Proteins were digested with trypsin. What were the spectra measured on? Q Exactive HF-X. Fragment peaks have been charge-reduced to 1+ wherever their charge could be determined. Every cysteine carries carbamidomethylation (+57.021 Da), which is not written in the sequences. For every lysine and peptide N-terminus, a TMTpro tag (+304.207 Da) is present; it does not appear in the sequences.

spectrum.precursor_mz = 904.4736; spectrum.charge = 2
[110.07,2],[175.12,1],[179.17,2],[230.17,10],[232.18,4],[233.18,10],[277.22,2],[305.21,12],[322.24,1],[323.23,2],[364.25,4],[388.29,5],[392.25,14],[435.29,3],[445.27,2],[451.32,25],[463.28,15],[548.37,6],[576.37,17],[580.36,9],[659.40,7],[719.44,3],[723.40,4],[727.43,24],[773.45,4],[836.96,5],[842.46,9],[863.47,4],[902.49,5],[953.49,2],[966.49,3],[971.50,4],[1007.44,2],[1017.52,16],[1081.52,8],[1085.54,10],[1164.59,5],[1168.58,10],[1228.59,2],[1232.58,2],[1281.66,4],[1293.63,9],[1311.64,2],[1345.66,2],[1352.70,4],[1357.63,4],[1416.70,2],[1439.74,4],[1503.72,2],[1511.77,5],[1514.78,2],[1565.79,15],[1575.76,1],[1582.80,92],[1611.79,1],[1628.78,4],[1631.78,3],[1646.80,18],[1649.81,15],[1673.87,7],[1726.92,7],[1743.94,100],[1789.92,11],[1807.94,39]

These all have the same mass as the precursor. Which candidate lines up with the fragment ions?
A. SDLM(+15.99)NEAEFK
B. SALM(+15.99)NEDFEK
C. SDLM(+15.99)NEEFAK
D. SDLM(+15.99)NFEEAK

Option B. How many b and y ions does each candidate match? 6 for A, 17 for B, 4 for C and 4 for D.

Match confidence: high, 99%
Matched peaks: 1807.94 [precursor]; 451.32 [y1]; 727.43 [y3]; 576.37 [b3]; 1017.52 [b7-CH4SO]; 463.28 [b2]; 392.25 [b1]; 305.21 [whole tag]; 1168.58 [y7-CH4SO]; 1085.54 [y6]; 580.36 [y2]; 1293.63 [b9-CH4SO]; 842.46 [y4]; 1081.52 [b7]; 659.40 [b4-CH4SO]; 548.37 [a3]; 902.49 [b6-CH4SO]; 1164.59 [b8-CH4SO]; 1352.70 [y9-CH4SO]; 1281.66 [y8-CH4SO]; 971.50 [y5]; 773.45 [b5-CH4SO]; 364.25 [a1]; 1357.63 [b9]; 723.40 [b4]; 966.49 [b6]; 435.29 [a2]; 1232.58 [y7]; 445.27 [b2-H2O]; 1228.59 [b8]; 1345.66 [y8]; 1416.70 [y9]; 953.49 [y5-H2O]